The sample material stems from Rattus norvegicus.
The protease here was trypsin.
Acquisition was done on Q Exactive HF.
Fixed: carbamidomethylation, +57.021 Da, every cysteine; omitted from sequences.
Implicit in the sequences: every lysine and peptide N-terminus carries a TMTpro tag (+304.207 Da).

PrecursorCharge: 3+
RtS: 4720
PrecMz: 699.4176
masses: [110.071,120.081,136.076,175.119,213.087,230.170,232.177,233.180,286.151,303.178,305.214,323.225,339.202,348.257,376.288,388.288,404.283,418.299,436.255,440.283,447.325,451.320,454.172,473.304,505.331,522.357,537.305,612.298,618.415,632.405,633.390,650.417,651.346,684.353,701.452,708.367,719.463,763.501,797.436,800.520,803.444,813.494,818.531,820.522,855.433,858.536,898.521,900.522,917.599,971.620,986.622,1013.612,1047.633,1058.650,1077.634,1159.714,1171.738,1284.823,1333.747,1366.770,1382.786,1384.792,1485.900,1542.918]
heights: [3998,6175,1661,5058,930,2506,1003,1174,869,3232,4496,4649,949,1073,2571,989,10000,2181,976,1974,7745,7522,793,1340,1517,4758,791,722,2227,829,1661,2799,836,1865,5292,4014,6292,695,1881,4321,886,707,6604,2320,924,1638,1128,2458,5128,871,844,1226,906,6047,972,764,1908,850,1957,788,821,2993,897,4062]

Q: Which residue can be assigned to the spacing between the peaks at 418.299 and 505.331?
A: The gap is 87.032, which matches serine (S), residue mass 87.032.

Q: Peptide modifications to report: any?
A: None.

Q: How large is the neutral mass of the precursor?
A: By the relation M = (m/z − 1.00728) × 3, M is 2095.231 Da.

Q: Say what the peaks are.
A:
cleaved tag 305.21
b1 418.30
y1 451.32
b2 505.33
y2 522.36
b3 618.42
y3-H2O 632.41
y3-NH3 633.39
y3 650.42
b4-H2O 701.45
b4 719.46
y4 763.50
b5-H2O 800.52
b5 818.53
y5 820.52
b6 917.60
b7 1077.63
b10 1333.75

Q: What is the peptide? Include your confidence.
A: ISITVVCAQGLQAK
Confidence in the match: 0.99

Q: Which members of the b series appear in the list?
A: b1, b2, b3, b4, b5, b6, b7 and b10.